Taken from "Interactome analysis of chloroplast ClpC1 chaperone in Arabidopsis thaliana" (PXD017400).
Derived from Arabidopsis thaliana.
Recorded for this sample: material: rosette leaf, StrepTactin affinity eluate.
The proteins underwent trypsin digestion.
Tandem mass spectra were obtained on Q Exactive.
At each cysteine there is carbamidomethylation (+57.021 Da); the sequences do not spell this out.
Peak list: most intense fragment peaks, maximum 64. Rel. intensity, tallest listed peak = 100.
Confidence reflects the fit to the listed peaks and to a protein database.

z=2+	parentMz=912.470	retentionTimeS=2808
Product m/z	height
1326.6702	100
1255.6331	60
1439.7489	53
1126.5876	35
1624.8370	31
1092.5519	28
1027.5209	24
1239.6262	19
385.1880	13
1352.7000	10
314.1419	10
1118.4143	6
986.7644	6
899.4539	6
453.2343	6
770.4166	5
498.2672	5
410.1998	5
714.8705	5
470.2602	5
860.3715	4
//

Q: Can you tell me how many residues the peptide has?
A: 16 amino acid residues.

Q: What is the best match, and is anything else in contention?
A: AQNALAEVQEFTSFLR (99%)

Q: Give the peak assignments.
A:
ion	m/z
y6	770.4166
y7 +E	899.4539
y8 +Q	1027.5209
y9 +V	1126.5876
y10 +E	1255.6331
y11 +A	1326.6702
y12 +L	1439.7489
y14 +NA	1624.8370
b3 +AQN	314.1419
b4 +A	385.1880
b5 +L	498.2672

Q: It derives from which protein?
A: Arogenate dehydratase/prephenate dehydratase 6, chloroplastic (ADT6, Q9SGD6), residues 378 to 393.

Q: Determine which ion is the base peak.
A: The identity of the m/z 1326.6702 peak is y11: the last 11 residues (AEVQEFTSFLR), charge 1+.

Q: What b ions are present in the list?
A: b3, b4 and b5.

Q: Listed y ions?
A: y6, y7, y8, y9, y10, y11, y12 and y14.